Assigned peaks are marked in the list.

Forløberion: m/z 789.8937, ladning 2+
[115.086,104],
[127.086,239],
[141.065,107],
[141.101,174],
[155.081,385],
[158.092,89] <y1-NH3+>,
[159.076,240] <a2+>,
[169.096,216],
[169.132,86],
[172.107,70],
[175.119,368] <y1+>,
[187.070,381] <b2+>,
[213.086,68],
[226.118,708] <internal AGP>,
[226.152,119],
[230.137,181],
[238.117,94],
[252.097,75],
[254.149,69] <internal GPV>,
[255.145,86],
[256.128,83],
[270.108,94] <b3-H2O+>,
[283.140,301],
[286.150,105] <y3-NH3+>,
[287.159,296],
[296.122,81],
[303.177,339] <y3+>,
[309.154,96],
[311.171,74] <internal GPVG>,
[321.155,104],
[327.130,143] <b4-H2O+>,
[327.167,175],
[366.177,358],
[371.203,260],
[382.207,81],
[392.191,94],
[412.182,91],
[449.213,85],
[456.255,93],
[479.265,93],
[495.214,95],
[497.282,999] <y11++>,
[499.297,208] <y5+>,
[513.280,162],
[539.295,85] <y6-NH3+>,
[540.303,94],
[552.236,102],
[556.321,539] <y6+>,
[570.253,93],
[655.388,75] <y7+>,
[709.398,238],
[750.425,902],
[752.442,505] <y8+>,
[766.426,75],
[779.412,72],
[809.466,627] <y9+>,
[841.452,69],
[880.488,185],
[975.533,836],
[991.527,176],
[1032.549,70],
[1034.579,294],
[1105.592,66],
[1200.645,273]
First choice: GETGP[+15.9949]AGP[+15.9949]AGPVGPVGAR (prob. 70%); else none of these (prob. 30%)
Observed mass: 1577.773 Da

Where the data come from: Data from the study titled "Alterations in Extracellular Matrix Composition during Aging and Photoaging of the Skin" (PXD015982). The sample was obtained from Homo sapiens. Sample conditions: material: skin, inner arm (sun-protected); extract: insoluble ECM fraction (CNBr digest). Protein digestion was performed with trypsin. Instrument: LTQ Orbitrap Velos.